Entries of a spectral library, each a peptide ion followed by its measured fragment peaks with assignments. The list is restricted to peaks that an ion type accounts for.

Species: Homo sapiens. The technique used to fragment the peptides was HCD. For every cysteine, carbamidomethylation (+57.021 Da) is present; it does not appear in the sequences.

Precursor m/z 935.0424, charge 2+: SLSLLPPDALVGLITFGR
	120.08 | 4% = Imm-F
	173.13 | 14% = a2
	175.12 | 3% = y1
	183.11 | 2% = b2-H2O
	183.15 | 2% = internal LP-CO
	199.18 | 2% = internal LL-CO
	201.12 | 23% = b2
	211.14 | 1% = internal LP
	213.09 | 2% = internal PD
	227.17 | 2% = internal LL
	232.14 | 1% = y2
	270.14 | 32% = b3-H2O
	284.12 | 3% = internal PDA
	288.15 | 19% = b3
	296.20 | 6% = internal LSL-H2O
	310.14 | 4% = internal PPD
	314.21 | 5% = internal LSL
	373.24 | 5% = a4
	379.21 | 2% = y3
	381.18 | 4% = internal PPDA
	383.23 | 44% = b4-H2O
	397.21 | 3% = internal PDAL
	401.24 | 14% = b4
	480.25 | 4% = y4
	486.33 | 6% = a5
	494.26 | 6% = internal PPDAL
	496.32 | 5% = b5-H2O
	514.32 | 4% = b5
	629.86 | 3% = y12++
	678.39 | 67% = y13++
	706.42 | 2% = y6
	763.44 | 16% = y7
	862.51 | 8% = y8
	975.60 | 4% = y9
	1046.63 | 13% = y10
	1161.66 | 7% = y11
	1258.71 | 12% = y12
	1337.76 | 3% = y13-H2O
	1338.74 | 4% = y13-NH3
	1355.76 | 100% = y13
	1468.85 | 4% = y14
How sure: 0.99

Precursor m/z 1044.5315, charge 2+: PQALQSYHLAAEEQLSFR
	175.12 | 14% = y1
	198.12 | 8% = a2
	226.12 | 46% = b2
	297.16 | 72% = b3
	322.19 | 10% = y2
	382.25 | 20% = a4
	409.22 | 21% = y3
	410.24 | 32% = b4
	521.27 | 7% = b5-NH3
	522.30 | 9% = y4
	538.30 | 22% = b5
	607.32 | 4% = b6-H2O
	625.33 | 8% = b6
	642.33 | 4% = y11-NH3++
	650.36 | 23% = y5
	770.38 | 4% = b7-H2O
	779.41 | 24% = y6
	788.40 | 8% = b7
	830.91 | 4% = y14-H2O++
	831.40 | 4% = y14-NH3++
	839.91 | 4% = y14++
	896.46 | 14% = y15++
	897.46 | 17% = a8
	908.45 | 25% = y7
	925.45 | 39% = b8
	931.98 | 27% = y16++
	932.47 | 35% = y16++ iso1
	979.48 | 50% = y8
	987.49 | 11% = y17-NH3++
	996.01 | 4% = y17++
	1035.52 | 16% = precursor-H2O++
	1036.03 | 39% = precursor-NH3++
	1038.54 | 36% = b9
	1050.52 | 100% = y9
	1109.58 | 22% = b10
	1163.61 | 69% = y10
	1180.61 | 11% = b11
	1300.66 | 76% = y11
	1309.66 | 9% = b12
	1438.70 | 4% = b13
	1439.69 | 7% = b13 iso1
	1463.72 | 34% = y12
	1550.76 | 48% = y13
	1551.76 | 50% = y13 iso1
	1678.81 | 24% = y14
	1862.96 | 9% = y16
How sure: 0.99